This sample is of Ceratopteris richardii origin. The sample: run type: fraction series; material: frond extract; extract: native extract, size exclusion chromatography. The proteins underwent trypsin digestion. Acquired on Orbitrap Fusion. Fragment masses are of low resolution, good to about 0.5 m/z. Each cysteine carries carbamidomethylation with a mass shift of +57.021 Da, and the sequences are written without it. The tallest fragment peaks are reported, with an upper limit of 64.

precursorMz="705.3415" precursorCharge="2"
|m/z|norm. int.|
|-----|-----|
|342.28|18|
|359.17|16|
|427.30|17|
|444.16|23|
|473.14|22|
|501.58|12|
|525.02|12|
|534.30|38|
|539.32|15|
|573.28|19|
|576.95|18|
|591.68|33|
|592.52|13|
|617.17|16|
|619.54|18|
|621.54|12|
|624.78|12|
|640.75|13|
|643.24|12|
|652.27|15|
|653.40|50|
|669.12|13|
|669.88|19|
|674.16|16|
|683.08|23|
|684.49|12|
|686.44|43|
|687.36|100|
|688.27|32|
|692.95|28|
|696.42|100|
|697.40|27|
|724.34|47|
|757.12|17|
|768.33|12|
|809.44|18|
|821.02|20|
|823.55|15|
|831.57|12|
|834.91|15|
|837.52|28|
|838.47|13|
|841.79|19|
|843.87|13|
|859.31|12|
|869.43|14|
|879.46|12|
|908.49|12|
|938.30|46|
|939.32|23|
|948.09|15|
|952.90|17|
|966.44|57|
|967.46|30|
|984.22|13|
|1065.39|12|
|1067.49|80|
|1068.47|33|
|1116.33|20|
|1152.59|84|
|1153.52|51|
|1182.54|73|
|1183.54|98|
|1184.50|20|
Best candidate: WAWELATEEFK
Conf.: firm
Close rivals: none in contention
Mods: none
Elemental formula: C68H92N14O19
Precursor error: +1.5 ppm
Matched intensity: 33%
Cleavages seen: 6 of 10
From protein: Probable alanine--tRNA ligase, chloroplastic (KP509_20G012400, A0A8T2SG54)
Taxon: Ceratopteris richardii
Neutral mass: 1408.668 Da
Residues whose order the peaks leave open: W1-A2, T7-E9, F10-K11
Interpreted peaks:
y5: 653.40
y6: 724.34
y7: 837.52
y8: 966.44
y9: 1152.59
y9^2+: 576.95
b3: 444.16
b4: 573.28
b5: 686.44
b9: 1116.33
precursor-18^2+: 696.42
y7 isotope: 838.47
y8 isotope: 967.46
y9 isotope: 1153.52